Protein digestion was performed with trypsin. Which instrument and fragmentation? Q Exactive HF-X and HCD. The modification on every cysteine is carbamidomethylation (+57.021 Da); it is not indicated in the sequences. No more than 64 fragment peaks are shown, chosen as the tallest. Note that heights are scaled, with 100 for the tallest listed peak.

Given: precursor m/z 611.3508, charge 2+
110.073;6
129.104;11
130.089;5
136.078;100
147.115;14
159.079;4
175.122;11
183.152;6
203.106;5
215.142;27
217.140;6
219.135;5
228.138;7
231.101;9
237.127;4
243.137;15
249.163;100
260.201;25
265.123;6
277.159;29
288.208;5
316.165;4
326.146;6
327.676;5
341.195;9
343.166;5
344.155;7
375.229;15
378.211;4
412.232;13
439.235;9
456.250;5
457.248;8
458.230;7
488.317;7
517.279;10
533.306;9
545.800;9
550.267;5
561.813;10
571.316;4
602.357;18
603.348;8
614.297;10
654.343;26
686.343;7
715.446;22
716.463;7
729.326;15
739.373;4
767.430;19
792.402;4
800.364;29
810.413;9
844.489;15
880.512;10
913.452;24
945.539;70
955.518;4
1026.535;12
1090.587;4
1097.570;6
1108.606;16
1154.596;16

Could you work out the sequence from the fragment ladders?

For precursor m/z 611.3508 and charge 2+: neutral mass 1220.687 Da.

With water plus a proton (19.018) as the starting point, the y ladder from the C-terminus reads:
y1 147.115: +128.097 = K
y2 260.201: +113.086 = L/I
y3 375.229: +115.028 = D
y4 488.317: +113.088 = L/I
y5 602.357: +114.040 = N
y6 715.446: +113.089 = L/I
y7 844.489: +129.043 = E
y8 945.539: +101.050 = T
y9 1108.606: +163.067 = Y
Beyond the last y ion, up to the whole peptide (MH+): 113.09 = L/I

From a start of one proton (1.007), the b ions read from the N-terminal end:
b2 277.159: +276.152 = tentatively L/I + Y, order unknown
b3 378.211: +101.052 = T

The sequence assigned to this spectrum is IYTELNIDLK, and its computed mass is 1220.665 Da. Caveat: nothing in these steps tells L from I.

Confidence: 99%
Fragment ions:
* 129.104 = y1-H2O
* 130.089 = y1-NH3
* 136.078 = immonium Y
* 147.115 = y1
* 203.106 = TE-CO internal
* 215.142 = EL-CO internal
* 228.138 = LN internal
* 231.101 = TE internal
* 237.127 = YT-CO internal
* 243.137 = EL internal
* 249.163 = a2
* 260.201 = y2
* 265.123 = YT internal
* 277.159 = b2
* 343.166 = NID internal
* 375.229 = y3
* 378.211 = b3
* 456.250 = LNID internal
* 458.230 = TELN internal
* 488.317 = y4
* 545.800 = y9-H2O++
* 602.357 = y5
* 715.446 = y6
* 844.489 = y7
* 945.539 = y8
* 1090.587 = y9-H2O
* 1108.606 = y9